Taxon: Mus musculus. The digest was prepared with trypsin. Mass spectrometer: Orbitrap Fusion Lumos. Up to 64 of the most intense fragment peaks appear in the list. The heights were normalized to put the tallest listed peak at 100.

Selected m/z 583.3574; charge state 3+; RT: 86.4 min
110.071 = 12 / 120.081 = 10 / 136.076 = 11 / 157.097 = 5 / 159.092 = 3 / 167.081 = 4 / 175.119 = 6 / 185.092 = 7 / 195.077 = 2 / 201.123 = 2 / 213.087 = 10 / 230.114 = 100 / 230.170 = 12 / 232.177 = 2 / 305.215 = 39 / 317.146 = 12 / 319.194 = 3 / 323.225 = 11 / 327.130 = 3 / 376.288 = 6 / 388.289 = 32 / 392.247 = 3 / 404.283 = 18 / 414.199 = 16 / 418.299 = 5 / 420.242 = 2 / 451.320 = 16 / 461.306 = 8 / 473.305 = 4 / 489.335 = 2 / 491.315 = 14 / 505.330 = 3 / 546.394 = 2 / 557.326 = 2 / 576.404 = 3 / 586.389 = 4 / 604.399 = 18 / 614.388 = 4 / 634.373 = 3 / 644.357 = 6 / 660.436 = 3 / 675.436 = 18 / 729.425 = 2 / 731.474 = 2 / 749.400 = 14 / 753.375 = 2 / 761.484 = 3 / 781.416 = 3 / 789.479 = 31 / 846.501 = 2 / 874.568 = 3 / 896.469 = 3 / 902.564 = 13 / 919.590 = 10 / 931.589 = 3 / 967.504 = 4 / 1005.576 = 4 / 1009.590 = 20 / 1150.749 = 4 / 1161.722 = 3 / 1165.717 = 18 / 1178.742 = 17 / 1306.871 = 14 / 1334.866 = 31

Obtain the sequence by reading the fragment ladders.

With a charge of 3+, the precursor at m/z 583.3574 amounts to 1747.050 Da as a neutral molecule.

The y series is read from the C-terminus and starts from water plus a proton (19.018):
y2 230.114: +211.096 = possibly N + P (order not shown)
y3 317.146: +87.032 = S
y4 414.199: +97.053 = P
y5 846.501: +432.302 = K(+304.21)
Last y ion to whole peptide (MH+): 901.56 = unidentified residues

b ions in order from the N-terminus, measured from a proton (1.007):
b1 404.283: +403.276 = V with the terminal +304.21
b2 491.315: +87.032 = S
b3 604.399: +113.084 = L/I
b4 675.436: +71.037 = A
b5 789.479: +114.043 = N
b6 902.564: +113.085 = L/I
b7 1334.866: +432.302 = K(+304.21)

So far the sequence reads (+304.21)-VSLANLK(+304.21)PS{211.096}, with masses in place of the unread parts. L = Leu or Ile.

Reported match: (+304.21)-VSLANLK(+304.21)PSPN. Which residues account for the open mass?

211.096: PN, 211.096 by calculation
Total: 1747.049 Da calculated, 1747.050 Da from the precursor.

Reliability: firm
Labelled peaks: 230.11 y2, 317.15 y3, 414.20 y4, 846.50 y5, 404.28 b1, 491.32 b2, 604.40 b3, 675.44 b4, 789.48 b5, 902.56 b6, 1334.87 b7, 213.09 y2-NH3, 473.31 b2-H2O, 586.39 b3-H2O, 376.29 a1, 576.40 a3, 761.48 a5, 874.57 a6, 1306.87 a7, 157.10 internal PS-CO, 167.08 internal PS-H2O, 185.09 internal PS, 201.12 internal SL, 546.39 internal LK(+304.21), 660.44 internal NLK(+304.21), 731.47 internal ANLK(+304.21), 305.22 intact tag